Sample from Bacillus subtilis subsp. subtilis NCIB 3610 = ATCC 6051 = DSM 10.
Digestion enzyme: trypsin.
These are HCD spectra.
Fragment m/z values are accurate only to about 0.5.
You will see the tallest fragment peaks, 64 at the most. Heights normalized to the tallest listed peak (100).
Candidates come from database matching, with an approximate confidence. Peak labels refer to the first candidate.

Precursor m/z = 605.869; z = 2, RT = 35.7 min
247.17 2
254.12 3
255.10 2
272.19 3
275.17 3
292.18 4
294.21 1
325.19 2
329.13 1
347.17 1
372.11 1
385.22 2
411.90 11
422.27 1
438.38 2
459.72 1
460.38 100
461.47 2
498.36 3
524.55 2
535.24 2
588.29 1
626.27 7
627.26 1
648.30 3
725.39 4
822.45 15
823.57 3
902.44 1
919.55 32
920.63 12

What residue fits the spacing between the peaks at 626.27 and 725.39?
Observed difference: 99.12. Matching residue: valine (V). Residue mass: 99.07.

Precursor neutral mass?
Applying (m/z − 1.00728) × 2 yields 1209.723 Da.

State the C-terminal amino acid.
That is arginine (R).

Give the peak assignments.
{"y2-H2O": 254.12, "y2": 272.19, "b2-NH3": 275.17, "b2": 292.18, "y3": 385.22, "y7++": 411.90, "y8++": 460.38, "y4": 498.36, "y5": 626.27, "y5 M+1": 627.26, "y6": 725.39, "y7": 822.45, "y7 M+1": 823.57, "y8": 919.55, "y8 M+1": 920.63}

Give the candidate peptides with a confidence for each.
YKPPVQLIPR (prob. 99%)

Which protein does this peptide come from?
Pulcherriminic acid synthase (cypX, O34926), residues 276 to 285.

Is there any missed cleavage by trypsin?
None were missed.

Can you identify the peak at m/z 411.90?
Identity of m/z 411.90: y7++ - the last 7 residues (PVQLIPR), charge 2+.